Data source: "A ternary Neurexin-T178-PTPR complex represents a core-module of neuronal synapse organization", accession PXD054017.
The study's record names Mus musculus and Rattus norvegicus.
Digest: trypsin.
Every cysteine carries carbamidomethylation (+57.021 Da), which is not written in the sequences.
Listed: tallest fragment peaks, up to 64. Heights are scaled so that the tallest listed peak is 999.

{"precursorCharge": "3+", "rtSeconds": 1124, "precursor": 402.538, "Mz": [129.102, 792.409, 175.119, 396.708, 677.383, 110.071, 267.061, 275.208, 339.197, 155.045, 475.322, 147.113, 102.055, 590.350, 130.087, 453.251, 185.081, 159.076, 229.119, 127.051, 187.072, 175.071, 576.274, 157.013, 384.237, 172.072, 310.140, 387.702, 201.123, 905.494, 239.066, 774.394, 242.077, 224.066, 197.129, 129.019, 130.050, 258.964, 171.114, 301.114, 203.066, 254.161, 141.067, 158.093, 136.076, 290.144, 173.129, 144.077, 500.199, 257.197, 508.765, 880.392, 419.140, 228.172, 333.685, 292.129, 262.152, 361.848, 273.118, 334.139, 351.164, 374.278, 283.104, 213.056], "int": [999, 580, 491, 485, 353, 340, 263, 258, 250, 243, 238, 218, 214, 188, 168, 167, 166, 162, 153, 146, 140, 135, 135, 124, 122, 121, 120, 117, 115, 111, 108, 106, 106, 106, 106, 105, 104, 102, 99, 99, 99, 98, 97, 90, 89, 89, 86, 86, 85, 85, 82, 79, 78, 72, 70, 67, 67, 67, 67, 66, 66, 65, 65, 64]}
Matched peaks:
129.102,y1-H2O
792.409,y7
396.708,y7^2+
677.383,y6
275.208,y2
339.197,y6^2+
155.045,b2-NH3
475.322,y4
147.113,y1
102.055,Imm-E
590.350,y5
130.087,y1-NH3
453.251,y8^2+
172.072,b2
387.702,y7-H2O^2+
905.494,y8
774.394,y7-H2O
301.114,b3
144.077,a2
257.197,y2-H2O
508.765,y9-H2O^2+
419.140,DSDT internal
273.118,a3
374.278,y3
283.104,b3-H2O
Proposed sequence: NGEIDSDTVKK, high
Monoisotopic mass: 1204.5935 Da | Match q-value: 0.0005 | Protein match: ATP-dependent 6-phosphofructokinase, platelet type (Pfkp, P47860) | Neutral mass: 1204.592 Da | Order not fixed by the main ion series: N1-G2